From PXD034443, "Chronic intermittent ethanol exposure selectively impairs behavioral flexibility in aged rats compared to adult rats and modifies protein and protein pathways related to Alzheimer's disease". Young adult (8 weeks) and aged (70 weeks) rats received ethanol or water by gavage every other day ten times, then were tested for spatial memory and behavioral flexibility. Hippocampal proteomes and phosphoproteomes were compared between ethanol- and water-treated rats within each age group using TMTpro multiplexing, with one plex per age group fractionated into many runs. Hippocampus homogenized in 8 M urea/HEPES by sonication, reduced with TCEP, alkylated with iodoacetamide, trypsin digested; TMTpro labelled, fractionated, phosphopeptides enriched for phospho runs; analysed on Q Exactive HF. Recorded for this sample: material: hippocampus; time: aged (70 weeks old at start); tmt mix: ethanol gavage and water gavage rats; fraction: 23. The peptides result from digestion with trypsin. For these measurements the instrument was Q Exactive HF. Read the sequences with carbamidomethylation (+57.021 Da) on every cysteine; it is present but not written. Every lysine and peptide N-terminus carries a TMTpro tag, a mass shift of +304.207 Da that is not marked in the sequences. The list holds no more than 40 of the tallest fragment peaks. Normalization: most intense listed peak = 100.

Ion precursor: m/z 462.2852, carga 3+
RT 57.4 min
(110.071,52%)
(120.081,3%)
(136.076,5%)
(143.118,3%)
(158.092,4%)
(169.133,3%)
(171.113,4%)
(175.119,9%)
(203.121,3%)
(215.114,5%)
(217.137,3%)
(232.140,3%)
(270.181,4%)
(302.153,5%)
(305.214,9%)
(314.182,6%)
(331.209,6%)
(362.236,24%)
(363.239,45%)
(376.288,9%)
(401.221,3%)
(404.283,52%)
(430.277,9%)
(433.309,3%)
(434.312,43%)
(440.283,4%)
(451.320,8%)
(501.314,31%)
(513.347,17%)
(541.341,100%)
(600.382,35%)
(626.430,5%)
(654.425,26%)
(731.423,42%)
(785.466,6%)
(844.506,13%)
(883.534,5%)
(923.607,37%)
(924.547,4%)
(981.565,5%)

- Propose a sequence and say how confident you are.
  VHLMVAVVGR
Confidence: 99%
Other possibilities: none

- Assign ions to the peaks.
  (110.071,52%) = imm. H
(120.081,3%) = unknown
(136.076,5%) = unknown
(143.118,3%) = internal VA-28
(158.092,4%) = y1-17
(169.133,3%) = unknown
(171.113,4%) = internal VA
(175.119,9%) = y1
(203.121,3%) = unknown
(215.114,5%) = y2-17
(217.137,3%) = unknown
(232.140,3%) = y2
(270.181,4%) = internal VAV
(302.153,5%) = internal MVA
(305.214,9%) = intact tag
(314.182,6%) = y3-17
(331.209,6%) = y3
(362.236,24%) = unknown
(363.239,45%) = unknown
(376.288,9%) = a1
(401.221,3%) = internal MVAV
(404.283,52%) = b1
(430.277,9%) = y4
(433.309,3%) = unknown
(434.312,43%) = unknown
(440.283,4%) = unknown
(451.320,8%) = unknown
(501.314,31%) = y5
(513.347,17%) = a2
(541.341,100%) = b2
(600.382,35%) = y6
(626.430,5%) = a3
(654.425,26%) = b3
(731.423,42%) = y7
(785.466,6%) = b4
(844.506,13%) = y8
(883.534,5%) = unknown
(923.607,37%) = unknown
(924.547,4%) = unknown
(981.565,5%) = y9

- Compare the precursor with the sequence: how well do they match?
  Calculation gives m/z 462.2854, hence an error of -0.5 ppm.

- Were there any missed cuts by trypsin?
  There are none.

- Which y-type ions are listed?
  y1, y2, y3, y4, y5, y6, y7, y8 and y9.